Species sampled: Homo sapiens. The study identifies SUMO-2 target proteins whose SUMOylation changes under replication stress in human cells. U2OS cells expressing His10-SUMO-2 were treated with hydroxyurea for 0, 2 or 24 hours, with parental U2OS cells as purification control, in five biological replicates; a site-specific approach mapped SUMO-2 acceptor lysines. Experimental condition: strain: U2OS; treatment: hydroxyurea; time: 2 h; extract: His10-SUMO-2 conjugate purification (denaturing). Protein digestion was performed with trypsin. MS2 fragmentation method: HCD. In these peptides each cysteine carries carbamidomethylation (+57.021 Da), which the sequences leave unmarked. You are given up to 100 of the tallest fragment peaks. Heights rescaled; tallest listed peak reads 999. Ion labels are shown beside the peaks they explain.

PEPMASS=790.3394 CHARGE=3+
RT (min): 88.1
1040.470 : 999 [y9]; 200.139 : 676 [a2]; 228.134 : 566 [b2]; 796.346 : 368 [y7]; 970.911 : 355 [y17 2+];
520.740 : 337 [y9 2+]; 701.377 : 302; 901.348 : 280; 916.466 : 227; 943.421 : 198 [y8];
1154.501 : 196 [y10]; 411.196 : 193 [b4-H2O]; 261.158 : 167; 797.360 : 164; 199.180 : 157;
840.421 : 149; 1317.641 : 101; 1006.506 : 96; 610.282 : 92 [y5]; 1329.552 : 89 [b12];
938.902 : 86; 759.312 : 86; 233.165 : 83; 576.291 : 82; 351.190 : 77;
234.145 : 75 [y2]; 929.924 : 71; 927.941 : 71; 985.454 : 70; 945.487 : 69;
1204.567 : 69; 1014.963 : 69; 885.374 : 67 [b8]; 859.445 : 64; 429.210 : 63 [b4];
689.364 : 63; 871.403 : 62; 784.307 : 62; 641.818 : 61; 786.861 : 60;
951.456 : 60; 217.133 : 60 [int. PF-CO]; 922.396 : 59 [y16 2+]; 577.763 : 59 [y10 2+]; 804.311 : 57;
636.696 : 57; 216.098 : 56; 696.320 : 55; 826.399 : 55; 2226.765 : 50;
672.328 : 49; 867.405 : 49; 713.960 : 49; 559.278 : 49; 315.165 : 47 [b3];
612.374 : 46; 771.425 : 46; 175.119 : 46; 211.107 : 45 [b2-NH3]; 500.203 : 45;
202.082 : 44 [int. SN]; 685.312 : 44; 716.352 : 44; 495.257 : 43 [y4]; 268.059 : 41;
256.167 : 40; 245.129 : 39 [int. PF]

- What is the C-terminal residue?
  Lysine (K).

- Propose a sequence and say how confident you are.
  NISNPPDM(+15.99)SGWNPFGEDNFSK, 0.99